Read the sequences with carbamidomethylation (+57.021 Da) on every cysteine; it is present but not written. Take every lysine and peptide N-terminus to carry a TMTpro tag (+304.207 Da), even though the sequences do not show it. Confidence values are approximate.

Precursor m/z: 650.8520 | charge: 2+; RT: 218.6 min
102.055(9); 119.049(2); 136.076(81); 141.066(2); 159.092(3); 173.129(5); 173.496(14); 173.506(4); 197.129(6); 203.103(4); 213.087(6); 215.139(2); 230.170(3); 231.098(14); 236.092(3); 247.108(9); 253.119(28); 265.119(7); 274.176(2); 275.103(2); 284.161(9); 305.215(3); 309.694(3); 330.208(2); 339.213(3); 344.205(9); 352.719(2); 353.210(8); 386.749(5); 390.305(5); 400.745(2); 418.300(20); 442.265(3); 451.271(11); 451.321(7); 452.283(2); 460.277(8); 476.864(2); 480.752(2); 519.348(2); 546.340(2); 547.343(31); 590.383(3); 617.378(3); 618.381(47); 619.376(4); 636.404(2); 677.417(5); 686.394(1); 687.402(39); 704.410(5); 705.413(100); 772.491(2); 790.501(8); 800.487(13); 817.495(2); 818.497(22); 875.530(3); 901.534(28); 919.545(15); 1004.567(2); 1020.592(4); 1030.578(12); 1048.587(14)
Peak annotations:
253.119  y2
418.300  b1
547.343  b2
618.381  b3
705.413  b4
818.497  b5
919.545  b6
1048.587  b7
687.402  b4-H2O
800.487  b5-H2O
901.534  b6-H2O
1030.578  b7-H2O
390.305  a1
519.348  a2
590.383  a3
677.417  a4
790.501  a5
1020.592  a7
197.129  internal-IT-H2O
203.103  internal-TE-CO
213.087  internal-TE-H2O
215.139  internal-IT
231.098  internal-TE
102.055  E immonium
136.076  Y immonium
305.215  intact tag
Rank 1: LEASITEYA
Reliability: 99%
Also possible: none in contention
Elemental formula: C52[13C]7H94N10[15N]2O20
Mass error: +0.9 ppm
Share of listed intensity explained: 76%
Protein: Thioredoxin (Txn, P10639)
Location: 97-105
Species: Mus musculus
Observed mass: 1299.689 Da
Residues whose order the peaks leave open: Y8-A9

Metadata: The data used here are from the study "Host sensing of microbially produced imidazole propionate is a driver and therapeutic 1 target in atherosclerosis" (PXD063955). The sample originates from Mus musculus. Digestion of the proteins employed trypsin. Instrument used: Orbitrap Fusion. Fragmentation used: HCD.